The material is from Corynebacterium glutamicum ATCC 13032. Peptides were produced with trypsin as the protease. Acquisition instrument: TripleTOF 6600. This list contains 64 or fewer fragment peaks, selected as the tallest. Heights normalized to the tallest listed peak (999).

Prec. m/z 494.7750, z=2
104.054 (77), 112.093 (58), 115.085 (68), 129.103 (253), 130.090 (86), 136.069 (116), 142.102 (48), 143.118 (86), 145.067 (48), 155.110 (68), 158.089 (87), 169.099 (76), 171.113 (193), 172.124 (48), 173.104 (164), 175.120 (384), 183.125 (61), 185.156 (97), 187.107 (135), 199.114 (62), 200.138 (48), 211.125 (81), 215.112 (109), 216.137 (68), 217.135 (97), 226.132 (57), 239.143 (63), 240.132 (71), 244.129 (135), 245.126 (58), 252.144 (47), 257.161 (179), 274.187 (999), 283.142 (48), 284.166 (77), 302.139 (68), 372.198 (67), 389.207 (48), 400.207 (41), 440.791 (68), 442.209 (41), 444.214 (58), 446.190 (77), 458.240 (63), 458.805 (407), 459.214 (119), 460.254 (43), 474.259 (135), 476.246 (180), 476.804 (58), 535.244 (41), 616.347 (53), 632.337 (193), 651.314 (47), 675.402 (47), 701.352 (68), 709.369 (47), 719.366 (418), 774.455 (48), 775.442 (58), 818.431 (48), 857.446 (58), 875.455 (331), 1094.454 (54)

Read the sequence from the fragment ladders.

The 2+ precursor ion, m/z 494.7750, has neutral mass 987.535 Da.

We read the y series from the C-terminus, starting from water plus a proton (19.018):
y1 175.120: +156.102 = R
y2 274.187: +99.067 = V
y3 389.207: +115.020 = D
y4 476.246: +87.039 = S
y ion 632.337: +156.091 = perhaps R, or G + V (order unknown)
y ion 719.366: +87.029 = S
y ion 818.431: +99.065 = V
y ion 875.455: +57.024 = G
Remainder from the last y ion to MH+: 113.09 = L/I

Reading, N- to C-terminus: LGVS[156.091]SDVR (unresolved stretches are given as masses). Each L may be isoleucine.

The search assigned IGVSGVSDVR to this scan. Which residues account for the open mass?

156.091 Da is GV, whose residues add up to 156.090.
Peptide mass: 987.535 Da (calculated).

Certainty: 0.99
What each peak is: 175.12: y1 +R | 274.19: y2 +V | 389.21: y3 +D | 476.25: y4 +S | 632.34: y6 +GV | 719.37: y7 +S | 818.43: y8 +V | 875.46: y9 +G | 171.11: b2 +IG | 257.16: y2-NH3 | 458.24: y4-H2O | 459.21: y4-NH3 | 701.35: y7-H2O | 857.45: y9-H2O | 143.12: a2 | 169.10: int VS-H2O | 187.11: int VS | 244.13: int GVS